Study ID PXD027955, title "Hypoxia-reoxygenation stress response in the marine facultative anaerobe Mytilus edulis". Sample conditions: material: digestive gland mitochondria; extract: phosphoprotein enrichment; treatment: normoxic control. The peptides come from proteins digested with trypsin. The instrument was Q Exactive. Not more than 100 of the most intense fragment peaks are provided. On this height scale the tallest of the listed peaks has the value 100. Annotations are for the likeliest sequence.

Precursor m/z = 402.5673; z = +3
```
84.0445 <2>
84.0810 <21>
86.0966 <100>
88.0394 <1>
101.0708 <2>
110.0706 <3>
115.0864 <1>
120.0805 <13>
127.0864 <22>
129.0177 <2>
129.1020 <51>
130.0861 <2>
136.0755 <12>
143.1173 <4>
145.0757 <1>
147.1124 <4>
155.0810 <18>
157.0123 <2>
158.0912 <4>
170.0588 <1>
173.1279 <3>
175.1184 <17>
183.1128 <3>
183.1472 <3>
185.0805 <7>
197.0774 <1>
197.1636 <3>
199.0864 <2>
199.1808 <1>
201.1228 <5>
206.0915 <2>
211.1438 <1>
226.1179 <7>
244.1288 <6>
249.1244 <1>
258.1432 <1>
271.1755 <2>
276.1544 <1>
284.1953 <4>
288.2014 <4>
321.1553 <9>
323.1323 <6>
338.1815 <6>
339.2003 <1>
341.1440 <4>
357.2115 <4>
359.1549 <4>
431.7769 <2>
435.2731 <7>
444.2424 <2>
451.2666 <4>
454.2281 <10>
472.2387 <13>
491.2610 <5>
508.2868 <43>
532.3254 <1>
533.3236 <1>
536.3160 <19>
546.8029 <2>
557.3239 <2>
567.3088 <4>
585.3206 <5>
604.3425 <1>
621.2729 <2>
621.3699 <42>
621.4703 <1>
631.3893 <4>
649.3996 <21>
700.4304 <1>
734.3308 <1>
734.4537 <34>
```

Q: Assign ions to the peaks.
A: 175.1184: y1, 338.1815: y2, 451.2666: y3, 508.2868: y4, 621.3699: y5, 734.4537: y6, 431.7769: y7²⁺, 546.8029: y9²⁺, 472.2387: b4, 585.3206: b5, 158.0912: y1-NH3, 321.1553: y2-NH3, 491.2610: y4-NH3, 604.3425: y5-NH3, 454.2281: b4-H2O, 567.3088: b5-H2O, 201.1228: a2, 444.2424: a4, 557.3239: a5, 244.1288: DK internal, 284.1953: LIG internal, 357.2115: DKL internal, 359.1549: DDK internal, 84.0810: immonium K-NH3, 86.0966: immonium L/I, 88.0394: immonium D, 136.0755: immonium Y

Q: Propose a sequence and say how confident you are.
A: {"IDDKLIGLYR": "99%"}